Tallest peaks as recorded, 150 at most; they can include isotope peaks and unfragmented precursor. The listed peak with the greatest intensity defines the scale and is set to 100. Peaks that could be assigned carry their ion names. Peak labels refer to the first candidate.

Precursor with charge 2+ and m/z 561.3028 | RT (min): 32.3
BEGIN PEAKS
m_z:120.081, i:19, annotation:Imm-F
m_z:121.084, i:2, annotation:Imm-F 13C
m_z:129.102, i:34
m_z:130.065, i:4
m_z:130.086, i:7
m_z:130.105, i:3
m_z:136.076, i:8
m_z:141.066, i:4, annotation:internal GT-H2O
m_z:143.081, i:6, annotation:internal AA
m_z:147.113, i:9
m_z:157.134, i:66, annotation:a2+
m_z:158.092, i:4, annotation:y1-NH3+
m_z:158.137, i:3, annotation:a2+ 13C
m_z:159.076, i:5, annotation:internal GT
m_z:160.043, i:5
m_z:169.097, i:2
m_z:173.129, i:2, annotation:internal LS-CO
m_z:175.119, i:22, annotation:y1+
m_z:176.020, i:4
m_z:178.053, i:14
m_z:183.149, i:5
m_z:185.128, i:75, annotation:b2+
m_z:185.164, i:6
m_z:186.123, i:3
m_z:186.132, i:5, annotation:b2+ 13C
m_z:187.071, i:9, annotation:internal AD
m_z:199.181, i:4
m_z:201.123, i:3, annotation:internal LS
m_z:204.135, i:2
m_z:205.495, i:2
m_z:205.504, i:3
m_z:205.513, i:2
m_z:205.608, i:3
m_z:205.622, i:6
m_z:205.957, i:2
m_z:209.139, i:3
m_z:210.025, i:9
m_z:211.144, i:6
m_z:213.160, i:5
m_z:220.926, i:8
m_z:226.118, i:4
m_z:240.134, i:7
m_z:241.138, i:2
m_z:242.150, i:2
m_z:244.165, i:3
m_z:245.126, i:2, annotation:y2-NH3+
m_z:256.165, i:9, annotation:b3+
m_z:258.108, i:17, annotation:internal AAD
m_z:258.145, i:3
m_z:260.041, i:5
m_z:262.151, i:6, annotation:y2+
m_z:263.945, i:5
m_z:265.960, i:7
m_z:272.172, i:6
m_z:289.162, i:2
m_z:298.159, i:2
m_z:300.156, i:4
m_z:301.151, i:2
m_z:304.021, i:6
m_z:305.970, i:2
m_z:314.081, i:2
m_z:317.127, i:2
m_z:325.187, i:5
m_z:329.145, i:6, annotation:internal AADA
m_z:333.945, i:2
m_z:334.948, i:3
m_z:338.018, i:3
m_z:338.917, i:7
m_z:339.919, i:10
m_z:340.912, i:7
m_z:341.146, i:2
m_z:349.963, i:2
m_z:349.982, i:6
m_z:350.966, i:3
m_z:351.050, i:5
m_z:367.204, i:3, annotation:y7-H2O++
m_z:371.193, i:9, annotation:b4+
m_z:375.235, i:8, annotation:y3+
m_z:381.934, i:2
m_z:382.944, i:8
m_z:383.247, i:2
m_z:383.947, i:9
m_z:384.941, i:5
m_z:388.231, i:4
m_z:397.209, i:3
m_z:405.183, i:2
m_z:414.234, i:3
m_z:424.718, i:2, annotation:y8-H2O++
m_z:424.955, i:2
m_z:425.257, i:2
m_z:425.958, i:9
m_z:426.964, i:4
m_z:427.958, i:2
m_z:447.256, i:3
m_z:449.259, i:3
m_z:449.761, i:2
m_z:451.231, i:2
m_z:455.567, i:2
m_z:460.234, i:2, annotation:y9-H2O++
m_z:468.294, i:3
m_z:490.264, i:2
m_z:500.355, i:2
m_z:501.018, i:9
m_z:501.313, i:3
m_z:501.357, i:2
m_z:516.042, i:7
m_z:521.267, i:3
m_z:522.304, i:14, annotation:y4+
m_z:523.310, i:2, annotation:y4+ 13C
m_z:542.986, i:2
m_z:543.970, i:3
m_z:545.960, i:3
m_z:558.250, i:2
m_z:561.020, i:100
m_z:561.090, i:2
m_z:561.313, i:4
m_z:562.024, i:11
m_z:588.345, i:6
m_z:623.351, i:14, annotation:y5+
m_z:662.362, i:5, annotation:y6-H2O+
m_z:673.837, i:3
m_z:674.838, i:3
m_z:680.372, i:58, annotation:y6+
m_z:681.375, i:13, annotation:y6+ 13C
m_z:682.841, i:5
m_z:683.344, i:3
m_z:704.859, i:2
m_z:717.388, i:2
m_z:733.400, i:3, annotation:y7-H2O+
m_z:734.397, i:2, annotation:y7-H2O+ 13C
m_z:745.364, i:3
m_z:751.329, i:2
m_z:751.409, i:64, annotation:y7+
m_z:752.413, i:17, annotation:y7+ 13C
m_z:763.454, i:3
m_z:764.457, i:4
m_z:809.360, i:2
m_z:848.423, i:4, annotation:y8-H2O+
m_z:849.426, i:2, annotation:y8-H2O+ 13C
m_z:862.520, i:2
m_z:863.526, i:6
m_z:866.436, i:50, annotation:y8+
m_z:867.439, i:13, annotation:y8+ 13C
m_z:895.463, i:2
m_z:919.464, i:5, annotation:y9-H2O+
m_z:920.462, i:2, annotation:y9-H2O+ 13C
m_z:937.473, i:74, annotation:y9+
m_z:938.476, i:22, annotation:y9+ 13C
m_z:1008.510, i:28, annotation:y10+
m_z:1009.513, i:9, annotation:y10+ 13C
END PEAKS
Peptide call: LAADAGTFLSR
Chance of being right: 99%
Lower-ranked matches: n/a
Molecular formula: C49H80N14O16; Monoisotopic mass: 1120.5877 Da; Precursor error: +3.0 ppm; Intensity explained: 55%; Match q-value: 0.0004; Protein match: Endophilin-B1 (SH3GLB1, Q9Y371); Location: 11-21; Neutral mass: 1120.591 Da

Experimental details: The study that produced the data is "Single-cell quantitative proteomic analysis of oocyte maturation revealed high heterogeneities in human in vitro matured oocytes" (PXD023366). Biological source: Homo sapiens. Single-cell label-free proteomics compared human oocytes at the germinal vesicle (immature) stage with metaphase II oocytes matured in vitro or in vivo, to describe protein changes during maturation and heterogeneity of in vitro matured oocytes. Several oocytes were often taken from the same donor. For digestion, trypsin was used. The peptide ions were fragmented by HCD; the mass spectrometer was Q Exactive HF.